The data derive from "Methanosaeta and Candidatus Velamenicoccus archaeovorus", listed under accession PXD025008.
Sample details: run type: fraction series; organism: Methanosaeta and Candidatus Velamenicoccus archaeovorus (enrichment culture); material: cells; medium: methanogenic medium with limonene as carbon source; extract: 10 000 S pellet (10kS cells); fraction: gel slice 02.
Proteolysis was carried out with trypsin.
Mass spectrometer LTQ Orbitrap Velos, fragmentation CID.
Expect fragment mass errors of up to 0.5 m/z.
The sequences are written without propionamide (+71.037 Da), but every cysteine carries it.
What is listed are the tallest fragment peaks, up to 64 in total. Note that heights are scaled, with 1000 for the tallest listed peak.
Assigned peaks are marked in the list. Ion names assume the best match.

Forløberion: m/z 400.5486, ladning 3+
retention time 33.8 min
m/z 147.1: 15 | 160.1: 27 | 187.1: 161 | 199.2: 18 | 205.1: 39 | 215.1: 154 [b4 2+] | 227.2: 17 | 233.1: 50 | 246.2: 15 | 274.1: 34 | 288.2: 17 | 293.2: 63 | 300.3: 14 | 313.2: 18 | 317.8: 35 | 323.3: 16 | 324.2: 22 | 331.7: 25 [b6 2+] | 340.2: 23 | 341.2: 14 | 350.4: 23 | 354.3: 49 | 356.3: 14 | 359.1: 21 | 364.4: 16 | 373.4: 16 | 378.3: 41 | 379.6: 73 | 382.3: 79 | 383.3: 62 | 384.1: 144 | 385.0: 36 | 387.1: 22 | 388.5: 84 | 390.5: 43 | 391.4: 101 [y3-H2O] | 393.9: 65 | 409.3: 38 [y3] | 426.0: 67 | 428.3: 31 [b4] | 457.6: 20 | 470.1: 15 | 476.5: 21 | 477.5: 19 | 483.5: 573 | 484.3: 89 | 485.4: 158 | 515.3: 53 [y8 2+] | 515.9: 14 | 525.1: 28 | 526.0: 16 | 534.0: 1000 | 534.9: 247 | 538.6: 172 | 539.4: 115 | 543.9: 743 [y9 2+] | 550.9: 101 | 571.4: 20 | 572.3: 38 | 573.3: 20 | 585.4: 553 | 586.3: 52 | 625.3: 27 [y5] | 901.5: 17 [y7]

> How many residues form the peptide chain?
10 residues in total.

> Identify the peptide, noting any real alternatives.
LGKEFSEYVK
Conf.: 0.99

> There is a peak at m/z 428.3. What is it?
Ion b4 is the peak at m/z 428.3: the first 4 residues (LGKE), charge 1+.